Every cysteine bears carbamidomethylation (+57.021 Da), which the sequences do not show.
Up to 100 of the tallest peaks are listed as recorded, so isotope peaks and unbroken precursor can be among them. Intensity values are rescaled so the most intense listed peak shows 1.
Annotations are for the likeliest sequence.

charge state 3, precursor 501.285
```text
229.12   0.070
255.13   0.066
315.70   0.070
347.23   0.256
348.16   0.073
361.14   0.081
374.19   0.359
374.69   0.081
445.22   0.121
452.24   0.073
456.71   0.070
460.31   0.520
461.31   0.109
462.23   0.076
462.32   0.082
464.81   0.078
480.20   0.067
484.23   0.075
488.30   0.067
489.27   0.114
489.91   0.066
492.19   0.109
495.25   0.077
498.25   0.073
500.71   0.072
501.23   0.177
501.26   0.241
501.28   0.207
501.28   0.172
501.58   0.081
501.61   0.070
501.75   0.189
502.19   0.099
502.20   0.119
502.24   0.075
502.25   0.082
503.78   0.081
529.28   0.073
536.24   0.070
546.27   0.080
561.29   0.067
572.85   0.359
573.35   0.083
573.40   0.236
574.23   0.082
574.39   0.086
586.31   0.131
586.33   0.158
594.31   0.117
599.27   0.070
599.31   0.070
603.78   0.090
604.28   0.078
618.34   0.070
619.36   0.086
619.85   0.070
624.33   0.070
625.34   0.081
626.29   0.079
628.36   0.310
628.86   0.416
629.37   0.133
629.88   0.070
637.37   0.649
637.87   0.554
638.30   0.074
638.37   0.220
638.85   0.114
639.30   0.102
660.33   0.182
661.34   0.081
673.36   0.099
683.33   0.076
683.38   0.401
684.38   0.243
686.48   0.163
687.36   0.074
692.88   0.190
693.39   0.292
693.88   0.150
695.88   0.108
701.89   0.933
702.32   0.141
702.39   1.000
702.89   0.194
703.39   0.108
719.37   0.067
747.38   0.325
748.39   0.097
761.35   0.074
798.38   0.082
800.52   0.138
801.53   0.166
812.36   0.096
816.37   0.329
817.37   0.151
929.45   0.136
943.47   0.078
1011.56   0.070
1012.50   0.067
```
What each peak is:
mz,ion
347.23,y3
460.31,y4
573.40,y5
686.48,y6
800.52,y7
464.81,y8++
572.85,y10++
637.37,y11++
701.89,y12++
229.12,b2
574.23,b5
816.37,b7
929.45,b8
628.36,y11-H2O++
628.86,y11-NH3++
692.88,y12-H2O++
456.71,b8-NH3++
501.28,precursor+++
461.31,y4 isotope
573.35,y10++ isotope
574.39,y5 isotope
629.37,y11-NH3++ isotope
637.87,y11++ isotope
638.37,y11++ 2nd isotope
693.39,y12-H2O++ isotope
693.88,y12-H2O++ 2nd isotope
702.39,y12++ isotope
702.89,y12++ 2nd isotope
703.39,y12++ 3rd isotope
817.37,b7 isotope
Best hit: VEETDKNIIITVK
Assignment confidence: high
PTMs: none; Monoisotopic mass: 1500.8399 Da; Explained intensity: 52%; Bond coverage: 9 of 12; Measured neutral mass: 1500.833 Da

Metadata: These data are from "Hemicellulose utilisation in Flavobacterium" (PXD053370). The specimen is from Flavobacterium sp. F52. Recorded for this sample: material: whole cells; medium: minimal A medium with glucose. The sample was digested using trypsin. Instrument: Orbitrap Fusion.